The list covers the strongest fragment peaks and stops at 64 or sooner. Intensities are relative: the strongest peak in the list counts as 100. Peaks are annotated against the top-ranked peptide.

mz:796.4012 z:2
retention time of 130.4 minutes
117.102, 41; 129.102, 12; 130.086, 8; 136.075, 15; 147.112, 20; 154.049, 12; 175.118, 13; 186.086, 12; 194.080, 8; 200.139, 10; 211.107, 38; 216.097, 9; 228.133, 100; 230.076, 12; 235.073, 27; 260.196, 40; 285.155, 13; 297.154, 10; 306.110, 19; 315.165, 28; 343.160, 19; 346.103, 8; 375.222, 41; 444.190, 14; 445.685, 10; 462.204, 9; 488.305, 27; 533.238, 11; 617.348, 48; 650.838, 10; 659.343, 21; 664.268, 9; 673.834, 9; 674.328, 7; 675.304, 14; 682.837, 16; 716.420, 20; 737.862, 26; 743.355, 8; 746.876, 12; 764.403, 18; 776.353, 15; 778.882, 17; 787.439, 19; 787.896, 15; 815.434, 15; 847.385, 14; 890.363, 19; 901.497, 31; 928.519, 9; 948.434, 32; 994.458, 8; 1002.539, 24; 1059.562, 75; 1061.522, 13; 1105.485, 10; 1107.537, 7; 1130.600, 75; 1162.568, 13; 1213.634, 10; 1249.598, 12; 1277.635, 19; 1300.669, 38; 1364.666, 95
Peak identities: y1-H2O = 129.102, y1-NH3 = 130.086, y1 = 147.112, NA internal = 186.086, a2 = 200.139, b2-NH3 = 211.107, QS internal = 216.097, b2 = 228.133, SM[Oxidation] internal = 235.073, y2 = 260.196, NAV internal = 285.155, b3-H2O = 297.154, SM[Oxidation]A internal = 306.110, b3 = 315.165, y3 = 375.222, b4-H2O = 444.190, b4 = 462.204, y4 = 488.305, b5 = 533.238, y5 = 617.348, y13-CH4SO^2+ = 650.838, y13-H2O^2+ = 673.834, y13-NH3^2+ = 674.328, y13^2+ = 682.837, y6 = 716.420, y14-H2O^2+ = 737.862, p-CH4SO^2+ = 764.403, y8 = 901.497, y9 = 1002.539, y10 = 1059.562, y11 = 1130.600, y12-CH4SO = 1213.634, y12 = 1277.635, y13-CH4SO = 1300.669, y13 = 1364.666
First choice: VQSM[Oxidation]AGTNAVEIDLK
Estimated confidence: firm, 99%
PTMs: oxidation on M4 | Calculated mass: 1590.7923 Da | Error: -2.8 ppm | Share of listed intensity explained: 70% | Bond coverage: 12 of 14 | Residues whose order the peaks leave open: V1-Q2, N8-A9

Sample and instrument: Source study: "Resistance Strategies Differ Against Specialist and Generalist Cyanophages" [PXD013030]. Conditions of this sample: organism: Synechococcus; treatment: cyanophage infection. The enzyme used for digestion was trypsin. Instrument: Q Exactive (fragmentation by HCD).